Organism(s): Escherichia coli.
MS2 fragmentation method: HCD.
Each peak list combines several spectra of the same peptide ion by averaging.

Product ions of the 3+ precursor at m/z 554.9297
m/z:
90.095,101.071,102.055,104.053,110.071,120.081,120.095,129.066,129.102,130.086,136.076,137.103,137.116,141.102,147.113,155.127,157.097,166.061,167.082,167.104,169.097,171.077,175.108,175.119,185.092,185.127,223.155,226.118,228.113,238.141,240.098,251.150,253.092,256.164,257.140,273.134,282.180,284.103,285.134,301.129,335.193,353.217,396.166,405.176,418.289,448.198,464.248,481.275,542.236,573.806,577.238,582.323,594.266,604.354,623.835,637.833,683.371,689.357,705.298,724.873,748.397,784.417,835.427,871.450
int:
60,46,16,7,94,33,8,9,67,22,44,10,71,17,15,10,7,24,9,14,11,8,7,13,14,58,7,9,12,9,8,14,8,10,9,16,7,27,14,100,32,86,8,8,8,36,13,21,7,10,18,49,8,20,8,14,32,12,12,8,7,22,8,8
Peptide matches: {"YHFEQSSTTTQPAR(+10.01)": "99%"}
Modified residues: a heavy SILAC label on R14
Chemical formula: C65[13C]6H105N17[15N]4O25
Calculated monoisotopic mass: 1661.7673 Da
Explained intensity: 56%
Protein match: Cytochrome bd-I ubiquinol oxidase subunit 1 (cydA, P0ABJ9)
Protein positions: 509-522
Fragment ions: [(101.071, "immonium Q"), (102.055, "immonium E"), (110.071, "immonium H"), (120.081, "immonium F"), (136.076, "immonium Y"), (141.102, "internal PA-CO"), (169.097, "internal PA"), (185.127, "y1"), (226.118, "internal QP"), (256.164, "y2"), (257.140, "internal HF-CO"), (273.134, "a2"), (285.134, "internal HF"), (301.129, "b2"), (353.217, "y3"), (405.176, "internal FEQ"), (448.198, "b3"), (464.248, "y4-NH3"), (481.275, "y4"), (542.236, "internal HFEQ"), (577.238, "b4"), (582.323, "y5"), (683.371, "y6"), (705.298, "b5"), (784.417, "y7"), (871.450, "y8")]